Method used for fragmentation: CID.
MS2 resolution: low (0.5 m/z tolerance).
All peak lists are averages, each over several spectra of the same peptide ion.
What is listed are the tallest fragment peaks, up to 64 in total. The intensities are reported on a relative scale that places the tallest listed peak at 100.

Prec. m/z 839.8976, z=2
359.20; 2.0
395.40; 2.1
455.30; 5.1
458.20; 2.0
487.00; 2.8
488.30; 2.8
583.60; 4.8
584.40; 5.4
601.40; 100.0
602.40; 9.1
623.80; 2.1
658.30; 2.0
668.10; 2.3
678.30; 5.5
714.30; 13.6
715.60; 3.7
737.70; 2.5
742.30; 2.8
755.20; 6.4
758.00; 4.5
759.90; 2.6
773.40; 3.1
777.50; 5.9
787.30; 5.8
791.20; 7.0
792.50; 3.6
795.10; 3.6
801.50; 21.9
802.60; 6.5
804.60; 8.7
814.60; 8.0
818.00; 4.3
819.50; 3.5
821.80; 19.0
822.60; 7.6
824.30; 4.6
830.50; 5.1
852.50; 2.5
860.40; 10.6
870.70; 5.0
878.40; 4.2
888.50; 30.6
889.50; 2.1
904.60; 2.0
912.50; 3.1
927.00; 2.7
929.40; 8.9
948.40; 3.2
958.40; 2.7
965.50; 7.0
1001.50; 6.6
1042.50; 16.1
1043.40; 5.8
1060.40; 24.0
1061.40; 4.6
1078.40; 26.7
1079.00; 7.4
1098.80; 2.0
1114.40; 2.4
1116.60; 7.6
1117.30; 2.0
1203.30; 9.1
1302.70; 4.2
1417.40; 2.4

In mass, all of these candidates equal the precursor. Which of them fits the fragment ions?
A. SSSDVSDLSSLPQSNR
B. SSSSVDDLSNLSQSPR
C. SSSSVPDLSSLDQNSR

The answer is A.

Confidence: 99%
Labelled peaks: y5 = 601.40, y6 = 714.30, y7 = 801.50, y8 = 888.50, y9 = 1001.50, y10 = 1116.60, y11 = 1203.30, y12 = 1302.70, b7 = 678.30, b8 = 791.20, b9 = 878.40, b10 = 965.50, b11 = 1078.40, b5-H2O = 458.20, b8-H2O = 773.40, b9-H2O = 860.40, b11-H2O = 1060.40, y5 M+1 = 602.40, y7 M+1 = 802.60, y8 M+1 = 889.50, b11-H2O M+1 = 1061.40